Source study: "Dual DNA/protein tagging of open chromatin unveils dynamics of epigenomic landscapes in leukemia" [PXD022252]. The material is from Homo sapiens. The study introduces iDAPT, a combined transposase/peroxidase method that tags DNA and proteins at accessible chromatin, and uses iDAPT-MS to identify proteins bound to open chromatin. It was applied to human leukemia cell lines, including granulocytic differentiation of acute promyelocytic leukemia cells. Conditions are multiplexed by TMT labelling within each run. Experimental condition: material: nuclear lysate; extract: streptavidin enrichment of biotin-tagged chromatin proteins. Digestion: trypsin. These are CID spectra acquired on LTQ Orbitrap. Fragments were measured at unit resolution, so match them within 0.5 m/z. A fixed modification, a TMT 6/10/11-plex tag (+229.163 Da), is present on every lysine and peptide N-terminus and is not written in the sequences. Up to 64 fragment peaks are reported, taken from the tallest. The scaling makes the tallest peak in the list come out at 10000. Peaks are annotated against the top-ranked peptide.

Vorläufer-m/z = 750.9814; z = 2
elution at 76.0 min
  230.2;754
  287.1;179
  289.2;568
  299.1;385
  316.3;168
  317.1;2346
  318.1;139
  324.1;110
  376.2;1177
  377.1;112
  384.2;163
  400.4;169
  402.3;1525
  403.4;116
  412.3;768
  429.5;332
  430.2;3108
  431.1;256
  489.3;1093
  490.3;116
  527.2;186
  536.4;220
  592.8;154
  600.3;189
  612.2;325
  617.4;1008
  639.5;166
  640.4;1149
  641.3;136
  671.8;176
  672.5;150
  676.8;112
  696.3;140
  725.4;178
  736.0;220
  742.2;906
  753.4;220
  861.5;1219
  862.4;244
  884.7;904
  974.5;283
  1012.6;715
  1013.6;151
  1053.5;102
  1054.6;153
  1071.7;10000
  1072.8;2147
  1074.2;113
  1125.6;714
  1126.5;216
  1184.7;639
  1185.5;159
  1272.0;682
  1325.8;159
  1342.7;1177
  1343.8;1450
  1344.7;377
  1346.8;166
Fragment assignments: y7 (1071.7), b2 (430.2), b1 (317.1), y7 M+1 (1072.8), a2 (402.3), y5 (861.5), y1 (376.2), b4 (640.4), y2 (489.3), y3 (617.4), precursor-H2O++ (742.2), b6 (884.7), b2-H2O (412.3), b7 (1012.6), b8 (1125.6), y8 (1184.7), a1 (289.2), y6 (974.5), b2 M+1 (431.1), y5 M+1 (862.4), y7++ (536.4), b5 (753.4), b8 M+1 (1126.5), y8 M+1 (1185.5), b7 M+1 (1013.6), b4 M+1 (641.3), y2 M+1 (490.3), y1 M+1 (377.1)
Top hit: SIPILMQLK
Confidence: confident
Molecular formula: C64[13C]8H127N13[15N]2O16S; Calculated monoisotopic mass: 1499.9515 Da; Precursor error: -2.2 ppm; Explained intensity: 78%; Bond coverage: 8 of 8; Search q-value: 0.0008; Observed mass: 1499.948 Da; Order not fixed by the main ion series: none